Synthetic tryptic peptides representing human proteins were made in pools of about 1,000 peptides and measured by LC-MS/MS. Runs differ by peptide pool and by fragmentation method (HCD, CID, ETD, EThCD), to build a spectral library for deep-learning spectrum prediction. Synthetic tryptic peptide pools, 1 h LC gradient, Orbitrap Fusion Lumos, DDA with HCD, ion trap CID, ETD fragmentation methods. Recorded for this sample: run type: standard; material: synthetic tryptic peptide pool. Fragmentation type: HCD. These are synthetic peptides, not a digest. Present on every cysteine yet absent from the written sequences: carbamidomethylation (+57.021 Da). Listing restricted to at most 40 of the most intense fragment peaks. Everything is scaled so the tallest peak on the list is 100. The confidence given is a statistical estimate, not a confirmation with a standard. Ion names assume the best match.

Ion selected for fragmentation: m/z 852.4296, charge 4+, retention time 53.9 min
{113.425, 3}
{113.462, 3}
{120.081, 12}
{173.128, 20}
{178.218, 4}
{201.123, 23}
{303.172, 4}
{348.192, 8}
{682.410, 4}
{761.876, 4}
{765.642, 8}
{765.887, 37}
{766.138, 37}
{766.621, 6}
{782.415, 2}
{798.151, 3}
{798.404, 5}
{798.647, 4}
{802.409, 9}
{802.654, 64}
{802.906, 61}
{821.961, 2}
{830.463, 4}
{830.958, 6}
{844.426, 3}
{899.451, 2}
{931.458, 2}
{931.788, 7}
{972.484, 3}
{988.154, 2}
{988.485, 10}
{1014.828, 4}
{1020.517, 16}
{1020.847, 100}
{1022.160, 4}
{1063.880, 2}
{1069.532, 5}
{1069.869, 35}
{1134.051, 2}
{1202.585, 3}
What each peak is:
- 303.172: y5²⁺
- 1069.532: y18²⁺
- 931.458: y23³⁺
- 988.154: y25³⁺ +GL
- 1020.517: y26³⁺ +P
- 765.642: y26⁴⁺
- 802.409: y27⁴⁺ +F
- 201.123: b2 +SI
- 348.192: b3 +F
- 173.128: a2
- 120.081: imm. F
- 931.788: y23³⁺ M+1
Candidate: SIFPGLFEIHQGNFQEWITDTQNVAHLHK (confidence 60%)
Observed mass: 3405.689 Da